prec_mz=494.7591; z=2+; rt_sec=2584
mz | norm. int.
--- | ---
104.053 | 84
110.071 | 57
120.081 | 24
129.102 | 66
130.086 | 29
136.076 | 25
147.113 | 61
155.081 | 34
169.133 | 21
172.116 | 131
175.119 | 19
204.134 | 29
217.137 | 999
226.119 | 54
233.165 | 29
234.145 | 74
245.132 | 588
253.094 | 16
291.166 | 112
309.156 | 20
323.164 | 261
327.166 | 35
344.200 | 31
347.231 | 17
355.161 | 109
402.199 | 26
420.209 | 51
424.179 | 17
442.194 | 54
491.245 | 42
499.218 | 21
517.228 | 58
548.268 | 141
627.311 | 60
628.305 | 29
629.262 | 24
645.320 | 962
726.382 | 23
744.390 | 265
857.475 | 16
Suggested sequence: MIVPGAESGK, probability 99%
Mods: none
Explained intensity: 87%
Cleavages seen: 9 of 9
Neutral mass: 987.504 Da
Termini: one end was not made by the enzyme
Stretches of unproven order: none
Fragment assignments:
mz,ion
104.05,imm(M)
129.10,y1-H2O
130.09,y1-NH3
147.11,y1
155.08,internal PG
204.13,y2
217.14,a2
226.12,internal PGA
245.13,b2
291.17,y3
323.16,y7++
344.20,b3
355.16,internal PGAE
402.20,y4-H2O
420.21,y4
442.19,internal PGAES
491.25,y5
499.22,internal PGAESG
548.27,y6
627.31,y7-H2O
645.32,y7
726.38,y8-H2O
744.39,y8
857.48,y9

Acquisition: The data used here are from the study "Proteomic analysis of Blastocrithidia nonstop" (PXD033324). Conditions of this sample: organism: Blastocrithidia nonstop; strain: p57; material: cells; extract: tryptic peptides (FASP). Peptides were generated by digestion with trypsin. The measurements used LTQ Orbitrap Elite as the mass spectrometer and HCD for fragmentation.